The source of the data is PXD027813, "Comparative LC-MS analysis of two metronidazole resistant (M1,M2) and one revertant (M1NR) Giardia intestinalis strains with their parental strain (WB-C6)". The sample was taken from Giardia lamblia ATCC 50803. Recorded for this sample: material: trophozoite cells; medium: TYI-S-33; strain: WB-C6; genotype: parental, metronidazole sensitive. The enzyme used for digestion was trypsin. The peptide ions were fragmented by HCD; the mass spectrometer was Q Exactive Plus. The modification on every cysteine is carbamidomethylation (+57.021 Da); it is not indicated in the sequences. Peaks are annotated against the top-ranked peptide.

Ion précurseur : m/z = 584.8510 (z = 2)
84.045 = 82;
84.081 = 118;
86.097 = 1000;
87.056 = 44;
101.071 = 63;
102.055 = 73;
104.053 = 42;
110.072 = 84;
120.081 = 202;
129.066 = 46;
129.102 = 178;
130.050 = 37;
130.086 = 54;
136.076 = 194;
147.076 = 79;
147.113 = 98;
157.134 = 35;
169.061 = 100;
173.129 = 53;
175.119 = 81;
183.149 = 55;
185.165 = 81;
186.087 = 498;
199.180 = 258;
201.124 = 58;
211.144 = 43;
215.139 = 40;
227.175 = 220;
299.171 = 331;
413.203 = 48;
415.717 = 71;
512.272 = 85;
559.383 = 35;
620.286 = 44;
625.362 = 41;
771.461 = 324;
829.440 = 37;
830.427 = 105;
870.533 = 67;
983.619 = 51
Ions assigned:
y1 147.113
y5 559.383
y7 771.461
y8 870.533
y9 983.619
b2 186.087
b3 299.171
y1-H2O 129.102
y1-NH3 130.086
b2-NH3 169.061
SI-CO internal 173.129
SI internal 201.124
PDSI internal 413.203
PDSIV internal 512.272
immonium Q-NH3 84.045
immonium K-NH3 84.081
immonium L/I 86.097
immonium Q 101.071
Putative IDs:
* GQLVPDSIVIK (near certain)
Measured neutral mass: 1167.687 Da | Residues whose order the peaks leave open: G1-Q2, P5-D6, S7-I10